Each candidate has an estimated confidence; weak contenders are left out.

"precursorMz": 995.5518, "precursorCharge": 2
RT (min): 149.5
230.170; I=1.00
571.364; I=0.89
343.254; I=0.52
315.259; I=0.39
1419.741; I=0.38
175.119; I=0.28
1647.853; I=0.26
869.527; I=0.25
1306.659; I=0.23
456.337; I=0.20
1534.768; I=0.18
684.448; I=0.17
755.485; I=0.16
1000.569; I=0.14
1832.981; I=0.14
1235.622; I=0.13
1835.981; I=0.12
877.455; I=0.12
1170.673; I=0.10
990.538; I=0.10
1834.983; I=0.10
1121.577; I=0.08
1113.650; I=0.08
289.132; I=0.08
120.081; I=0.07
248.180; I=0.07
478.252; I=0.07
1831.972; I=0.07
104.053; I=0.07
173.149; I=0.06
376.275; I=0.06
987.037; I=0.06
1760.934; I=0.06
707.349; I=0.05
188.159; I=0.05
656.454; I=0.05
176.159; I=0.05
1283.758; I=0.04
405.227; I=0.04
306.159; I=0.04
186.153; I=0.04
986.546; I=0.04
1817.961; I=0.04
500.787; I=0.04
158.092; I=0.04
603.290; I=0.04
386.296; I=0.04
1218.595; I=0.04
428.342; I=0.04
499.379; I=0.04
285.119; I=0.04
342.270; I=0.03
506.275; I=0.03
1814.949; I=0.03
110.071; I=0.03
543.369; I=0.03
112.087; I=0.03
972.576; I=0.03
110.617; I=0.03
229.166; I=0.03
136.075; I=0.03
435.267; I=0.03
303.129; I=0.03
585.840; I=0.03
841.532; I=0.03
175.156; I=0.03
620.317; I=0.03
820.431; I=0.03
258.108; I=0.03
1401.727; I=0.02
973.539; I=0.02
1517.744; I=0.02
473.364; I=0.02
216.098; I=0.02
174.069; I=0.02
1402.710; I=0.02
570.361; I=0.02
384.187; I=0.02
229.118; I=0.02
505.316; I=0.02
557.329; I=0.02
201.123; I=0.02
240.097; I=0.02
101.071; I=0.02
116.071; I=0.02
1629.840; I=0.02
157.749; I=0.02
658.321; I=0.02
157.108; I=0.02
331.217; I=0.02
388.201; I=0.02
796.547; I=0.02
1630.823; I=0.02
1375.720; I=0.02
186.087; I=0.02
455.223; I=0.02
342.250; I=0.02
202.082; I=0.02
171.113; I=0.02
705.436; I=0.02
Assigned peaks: 175.119 = y1 +R | 306.159 = y2 +M | 405.227 = y3 +V | 506.275 = y4 +T | 620.317 = y5 +N | 707.349 = y6 +S | 820.431 = y7 +L | 877.455 = y8 +G | 990.538 = y9 +L | 1121.577 = y10 +M | 1235.622 = y11 +N | 1306.659 = y12 +A | 1419.741 = y13 +I | 1534.768 = y14 +D | 1647.853 = y15 +L | 343.254 = b1 +(tmt)-I | 456.337 = b2 +L | 571.364 = b3 +D | 684.448 = b4 +I | 755.485 = b5 +A | 869.527 = b6 +N | 1000.569 = b7 +M | 1113.650 = b8 +L | 1170.673 = b9 +G | 1283.758 = b10 +L | 157.108 = y1-H2O | 158.092 = y1-NH3 | 289.132 = y2-NH3 | 388.201 = y3-NH3 | 603.290 = y5-NH3 | 1218.595 = y11-NH3 | 1401.727 = y13-H2O | 1402.710 = y13-NH3 | 1517.744 = y14-NH3 | 1629.840 = y15-H2O | 1630.823 = y15-NH3 | 315.259 = a1 | 428.342 = a2 | 543.369 = a3 | 656.454 = a4 | 841.532 = a6 | 972.576 = a7 | 986.546 = parent-H2O(2+) | 987.037 = parent-NH3(2+) | 171.113 = int. LG | 186.087 = int. AN | 201.123 = int. LS | 202.082 = int. SN | 216.098 = int. NT | 229.118 = int. LD | 285.119 = int. SNT-H2O | 303.129 = int. SNT | 104.053 = imm. M | 112.087 = imm. R-NH3 | 230.170 = cleaved tag
Proposed peptide: (tmt)-ILDIANMLGLSNTVMR
Match probability: 99%
Other candidates: -
Mods: a TMT 6/10/11-plex tag on the N-terminus | Formula: C83[13C]4H153N22[15N]O25S2 | Theoretical neutral mass: 1989.0954 Da | Explained intensity: 80% | Bond coverage: 15 of 15 | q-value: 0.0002 | Stretches of unproven order: none

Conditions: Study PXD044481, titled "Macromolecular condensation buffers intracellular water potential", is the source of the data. Species of origin: Mus musculus. Conditions of this sample: material: primary lung fibroblasts; tmt channels: control, hypoosmotic, hyperosmotic, low temperature, high temperature (duplicates) mixed in one run. enzyme=trypsin. Fragmentation by HCD; spectra measured on Q Exactive.